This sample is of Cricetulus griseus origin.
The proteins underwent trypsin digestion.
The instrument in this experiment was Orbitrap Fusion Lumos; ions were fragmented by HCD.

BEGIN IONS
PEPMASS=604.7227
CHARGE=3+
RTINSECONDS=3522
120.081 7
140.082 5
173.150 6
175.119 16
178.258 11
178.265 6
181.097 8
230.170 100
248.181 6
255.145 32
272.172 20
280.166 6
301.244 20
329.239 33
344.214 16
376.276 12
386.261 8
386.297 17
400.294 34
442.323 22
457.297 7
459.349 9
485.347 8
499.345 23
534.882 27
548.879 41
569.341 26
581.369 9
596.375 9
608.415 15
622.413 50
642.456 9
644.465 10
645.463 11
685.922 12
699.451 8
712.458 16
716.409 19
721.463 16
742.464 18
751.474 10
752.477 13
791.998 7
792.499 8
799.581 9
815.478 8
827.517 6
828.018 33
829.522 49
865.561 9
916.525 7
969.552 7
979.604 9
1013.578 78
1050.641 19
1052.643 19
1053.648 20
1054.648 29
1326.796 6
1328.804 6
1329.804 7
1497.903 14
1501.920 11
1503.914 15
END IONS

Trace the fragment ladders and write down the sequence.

Precursor m/z = 604.7227, charge = 3+, neutral mass = 1811.146 Da.

y series, reading in from the C-terminus, initial value water plus a proton (19.018):
y1 175.119: +156.101 = R
y2 272.172: +97.053 = P
y(n) 569.341: +297.169 = a stretch of undetermined residues
y(n) 716.409: +147.068 = F
y(n) 815.478: +99.069 = V
y(n) 916.525: +101.047 = T
y(n) 1013.578: +97.053 = P
What remains between the final y ion and the whole peptide (MH+)? 798.58 = a stretch of undetermined residues

b ions: N-terminus first, starting mass one proton (1.007):
b1 329.239: +328.232 = V with the terminal +229.16
b2 442.323: +113.084 = L/I
b3 799.581: +357.258 = K(+229.16)

These steps get as far as [TMT6plex]-VLK[TMT6plex]PTVF<gap 297.169>PR, leaving the gaps open. Any L could be I.

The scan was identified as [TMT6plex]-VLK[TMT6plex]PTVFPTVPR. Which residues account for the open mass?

PTV accounts for the 297.169 gap (calc. 297.169).
Calculated mass 1811.144 Da; observed 1811.146 Da.

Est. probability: 0.99
Interpreted peaks:
120.081  F immonium
175.119  y1
230.170  whole tag
255.145  y2-NH3
272.172  y2
301.244  a1
329.239  b1
400.294  b3^2
442.323  b2
499.345  b5^2
548.879  b6^2
569.341  y5
622.413  b7^2
685.922  y10^2
712.458  b9-H2O^2
716.409  y6
721.463  b9^2
742.464  y11^2
799.581  b3
815.478  y7
916.525  y8
1013.578  y9